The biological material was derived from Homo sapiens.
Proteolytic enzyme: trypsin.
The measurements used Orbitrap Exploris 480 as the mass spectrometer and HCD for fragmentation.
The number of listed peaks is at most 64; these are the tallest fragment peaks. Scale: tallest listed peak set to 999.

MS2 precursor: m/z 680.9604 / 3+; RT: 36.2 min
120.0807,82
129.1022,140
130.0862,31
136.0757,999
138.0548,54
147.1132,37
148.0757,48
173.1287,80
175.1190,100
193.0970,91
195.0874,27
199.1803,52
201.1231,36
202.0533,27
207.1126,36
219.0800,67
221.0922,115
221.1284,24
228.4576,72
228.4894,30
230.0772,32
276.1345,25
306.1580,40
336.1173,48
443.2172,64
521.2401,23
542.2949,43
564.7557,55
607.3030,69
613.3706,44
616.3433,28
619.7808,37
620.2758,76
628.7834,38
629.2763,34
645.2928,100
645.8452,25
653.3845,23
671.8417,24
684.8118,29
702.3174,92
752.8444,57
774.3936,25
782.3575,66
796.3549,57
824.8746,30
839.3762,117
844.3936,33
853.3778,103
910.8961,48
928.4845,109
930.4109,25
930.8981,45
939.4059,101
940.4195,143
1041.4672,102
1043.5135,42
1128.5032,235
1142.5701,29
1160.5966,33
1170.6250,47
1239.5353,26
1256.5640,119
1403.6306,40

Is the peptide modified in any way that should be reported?
Modifications to report: none.

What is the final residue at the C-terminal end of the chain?
Arginine, symbol R.

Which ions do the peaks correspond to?
175.1190 -> y1, 306.1580 -> y2, 443.2172 -> y3, 542.2949 -> y4, 645.2928 -> y5, 782.3575 -> y6, 839.3762 -> y7, 940.4195 -> y8, 1041.4672 -> y9, 521.2401 -> y9++, 1128.5032 -> y10, 564.7557 -> y10++, 1256.5640 -> y11, 628.7834 -> y11++, 1403.6306 -> y12, 702.3174 -> y12++, 752.8444 -> y13++, 796.3549 -> y14++, 824.8746 -> y15++, 853.3778 -> y16++, 910.8961 -> y17++, 939.4059 -> y18++, 221.0922 -> b2, 336.1173 -> b3, 1239.5353 -> y11-NH3, 619.7808 -> y11-H2O++, 620.2758 -> y11-NH3++, 930.4109 -> y18-H2O++, 930.8981 -> y18-NH3++, 193.0970 -> a2, 195.0874 -> int. GH, 230.0772 -> int. GDG, 276.1345 -> int. FQ, 120.0807 -> immonium F, 136.0757 -> immonium Y

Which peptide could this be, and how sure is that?
  YGDGGSTFQSTTGHCVHMR, near certain, 99%

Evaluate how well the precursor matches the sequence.
From the calculated m/z, 680.9599, an error of +0.8 ppm follows.

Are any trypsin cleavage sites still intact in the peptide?
Missed sites: 0.